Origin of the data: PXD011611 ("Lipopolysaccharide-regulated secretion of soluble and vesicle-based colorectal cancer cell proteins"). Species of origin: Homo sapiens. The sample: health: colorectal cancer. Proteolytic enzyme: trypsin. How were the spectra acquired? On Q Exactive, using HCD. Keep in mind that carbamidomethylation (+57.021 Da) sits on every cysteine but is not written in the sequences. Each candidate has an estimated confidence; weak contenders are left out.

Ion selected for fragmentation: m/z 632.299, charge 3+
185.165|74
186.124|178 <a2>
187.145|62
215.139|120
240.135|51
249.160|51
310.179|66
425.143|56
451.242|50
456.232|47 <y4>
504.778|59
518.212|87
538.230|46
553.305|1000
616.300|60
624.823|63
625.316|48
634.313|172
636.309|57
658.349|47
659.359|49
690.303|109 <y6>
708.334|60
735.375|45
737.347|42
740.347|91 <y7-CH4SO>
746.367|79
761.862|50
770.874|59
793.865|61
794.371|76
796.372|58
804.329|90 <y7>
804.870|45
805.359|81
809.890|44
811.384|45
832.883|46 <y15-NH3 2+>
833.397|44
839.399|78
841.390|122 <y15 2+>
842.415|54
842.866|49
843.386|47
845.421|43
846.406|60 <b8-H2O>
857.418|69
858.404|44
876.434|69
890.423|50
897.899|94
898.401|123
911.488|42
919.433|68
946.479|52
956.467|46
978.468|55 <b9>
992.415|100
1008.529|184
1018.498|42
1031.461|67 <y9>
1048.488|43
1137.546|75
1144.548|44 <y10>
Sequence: NVDDGHIININSM(+15.99)SGHR
ID confidence: very likely
Mods: oxidation on M13 | Formula: C76H123N27O28S | Theoretical neutral mass: 1893.8752 Da | Bond coverage: 7 of 16 | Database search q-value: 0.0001 | Taxon: Homo sapiens | Observed mass: 1893.875 Da